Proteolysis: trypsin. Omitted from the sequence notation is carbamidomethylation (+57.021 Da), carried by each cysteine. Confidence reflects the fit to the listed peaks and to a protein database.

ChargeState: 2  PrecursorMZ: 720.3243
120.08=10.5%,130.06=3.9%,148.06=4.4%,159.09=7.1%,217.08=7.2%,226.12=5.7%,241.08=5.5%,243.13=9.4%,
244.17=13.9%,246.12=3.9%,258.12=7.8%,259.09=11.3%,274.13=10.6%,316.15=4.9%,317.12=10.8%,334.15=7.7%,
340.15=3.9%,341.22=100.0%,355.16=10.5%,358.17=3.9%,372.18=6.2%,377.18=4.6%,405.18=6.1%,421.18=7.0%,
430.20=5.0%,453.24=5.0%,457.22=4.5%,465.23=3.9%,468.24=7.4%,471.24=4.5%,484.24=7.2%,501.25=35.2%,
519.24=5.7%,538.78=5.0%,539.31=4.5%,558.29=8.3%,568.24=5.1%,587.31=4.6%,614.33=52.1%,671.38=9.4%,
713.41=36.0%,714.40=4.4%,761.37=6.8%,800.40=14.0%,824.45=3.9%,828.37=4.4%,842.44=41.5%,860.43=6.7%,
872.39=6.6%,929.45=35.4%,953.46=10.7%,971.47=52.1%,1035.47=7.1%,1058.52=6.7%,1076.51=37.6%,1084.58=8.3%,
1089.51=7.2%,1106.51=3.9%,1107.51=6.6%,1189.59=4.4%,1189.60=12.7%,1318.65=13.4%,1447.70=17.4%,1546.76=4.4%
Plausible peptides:
#1 AADFPQELFSWE - fairly confident, 90%
Mods: none; Calculated monoisotopic mass: 1438.6405 Da; Mass error: -4.5 ppm; Backbone bonds with an ion: 6 of 11; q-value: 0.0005
Fragment assignments:
120.08=10.5% = immonium F,130.06=3.9% = unknown,148.06=4.4% = y1,159.09=7.1% = immonium W,217.08=7.2% = unknown,226.12=5.7% = unknown,241.08=5.5% = unknown,243.13=9.4% = unknown,
244.17=13.9% = unknown,246.12=3.9% = unknown,258.12=7.8% = b3,259.09=11.3% = unknown,274.13=10.6% = unknown,316.15=4.9% = unknown,317.12=10.8% = unknown,334.15=7.7% = y2,
340.15=3.9% = unknown,341.22=100.0% = unknown,355.16=10.5% = unknown,358.17=3.9% = unknown,372.18=6.2% = unknown,377.18=4.6% = a4,405.18=6.1% = b4,421.18=7.0% = y3,
430.20=5.0% = unknown,453.24=5.0% = unknown,457.22=4.5% = unknown,465.23=3.9% = unknown,468.24=7.4% = unknown,471.24=4.5% = unknown,484.24=7.2% = unknown,501.25=35.2% = unknown,
519.24=5.7% = unknown,538.78=5.0% = unknown,539.31=4.5% = unknown,558.29=8.3% = unknown,568.24=5.1% = y4,587.31=4.6% = unknown,614.33=52.1% = unknown,671.38=9.4% = unknown,
713.41=36.0% = unknown,714.40=4.4% = unknown,761.37=6.8% = unknown,800.40=14.0% = unknown,824.45=3.9% = unknown,828.37=4.4% = unknown,842.44=41.5% = unknown,860.43=6.7% = unknown,
872.39=6.6% = b8,929.45=35.4% = unknown,953.46=10.7% = unknown,971.47=52.1% = unknown,1035.47=7.1% = y8,1058.52=6.7% = unknown,1076.51=37.6% = unknown,1084.58=8.3% = unknown,
1089.51=7.2% = b10-NH3,1106.51=3.9% = b10,1107.51=6.6% = unknown,1189.59=4.4% = unknown,1189.60=12.7% = unknown,1318.65=13.4% = unknown,1447.70=17.4% = unknown,1546.76=4.4% = unknown